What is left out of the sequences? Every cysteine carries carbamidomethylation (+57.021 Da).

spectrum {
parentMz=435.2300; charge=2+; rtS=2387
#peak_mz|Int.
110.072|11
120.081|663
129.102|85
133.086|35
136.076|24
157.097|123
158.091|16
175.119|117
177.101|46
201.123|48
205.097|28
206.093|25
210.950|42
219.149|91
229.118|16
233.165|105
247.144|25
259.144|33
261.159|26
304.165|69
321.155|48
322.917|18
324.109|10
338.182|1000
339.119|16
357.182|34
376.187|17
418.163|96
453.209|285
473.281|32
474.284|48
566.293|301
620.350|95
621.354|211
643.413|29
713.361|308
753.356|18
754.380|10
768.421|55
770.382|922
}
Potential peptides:
1. VGFLN[+0.9840]YR, probability 0.99
Modified residues: deamidation on N5
Theoretical neutral mass: 868.4443 Da
Intensity explained: 83%
Cleavages seen: 6 of 6
Source protein: NADPH oxidase 1 (NOX1, Q9Y5S8)
Taxon: Homo sapiens
Observed mass: 868.445 Da
Order not shown by the fragments: none
Assignments: 338.18 = y2+ | 770.38 = y6+ | 120.08 = imm(F) | 713.36 = y5+ | 566.29 = y4+ | 453.21 = y3+ | 157.10 = b2+ | 175.12 = y1+ | 233.17 = int(FL-CO) | 129.10 = a2+ | 304.17 = b3+ | 321.16 = y2-NH3+ | 201.12 = int(LN[+0.9840]-CO) | 177.10 = int(GF-CO) | 357.18 = y5++ | 205.10 = int(GF) | 261.16 = int(FL) | 136.08 = imm(Y) | 753.36 = y6-NH3+ | 376.19 = int(FLN[+0.9840]) | 158.09 = y1-NH3+ | 229.12 = int(LN[+0.9840])

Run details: The sample originates from Homo sapiens. Proteins were proteolysed with trypsin. Fragmentation was done with HCD.